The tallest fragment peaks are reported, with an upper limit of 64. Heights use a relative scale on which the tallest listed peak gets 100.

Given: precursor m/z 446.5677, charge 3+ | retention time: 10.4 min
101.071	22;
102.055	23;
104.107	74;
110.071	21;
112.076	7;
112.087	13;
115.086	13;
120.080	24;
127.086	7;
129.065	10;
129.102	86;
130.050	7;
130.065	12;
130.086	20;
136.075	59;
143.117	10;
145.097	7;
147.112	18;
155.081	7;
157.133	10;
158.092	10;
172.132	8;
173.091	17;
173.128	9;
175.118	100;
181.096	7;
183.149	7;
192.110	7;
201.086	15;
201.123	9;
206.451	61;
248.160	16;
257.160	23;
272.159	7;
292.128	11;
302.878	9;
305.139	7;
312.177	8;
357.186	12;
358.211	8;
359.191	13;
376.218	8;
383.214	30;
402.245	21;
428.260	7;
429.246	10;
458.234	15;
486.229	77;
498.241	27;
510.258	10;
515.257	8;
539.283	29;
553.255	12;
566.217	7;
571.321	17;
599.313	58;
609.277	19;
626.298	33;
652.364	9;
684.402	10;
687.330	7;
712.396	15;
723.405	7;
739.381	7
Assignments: 175.118 [y1 +R] | 312.177 [y2 +H] | 383.214 [y3 +A] | 192.110 [y3^2] | 498.241 [y4 +D] | 626.298 [y5 +Q] | 739.381 [y6 +L] | 357.186 [b3 +RAE] | 486.229 [b4 +Q[Deamidated]] | 599.313 [b5 +L] | 712.396 [b6 +L] | 158.092 [y1-17] | 609.277 [y5-17] | 305.139 [y5-17^2] | 458.234 [a4] | 571.321 [a5] | 684.402 [a6] | 101.071 [imm. Q] | 102.055 [imm. E] | 110.071 [imm. H] | 112.087 [imm. R-17]
Proposed peptides:
1. RAEQ[Deamidated]LLQDAHR | 0.99
Elemental formula: C55H92N20O19; Monoisotopic mass: 1336.6848 Da; Bonds covered: 8 of 10; Protein match: Laminin subunit beta-2 (Lamb2, Q61292); Residues: 1583-1593; Measured neutral mass: 1336.681 Da

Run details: The material is from Mus musculus. Recorded for this sample: treatment: anti-MCCA antibody pull-down. Cleaved with trypsin. The fragmentation method was HCD, and the measurements were made on Q Exactive.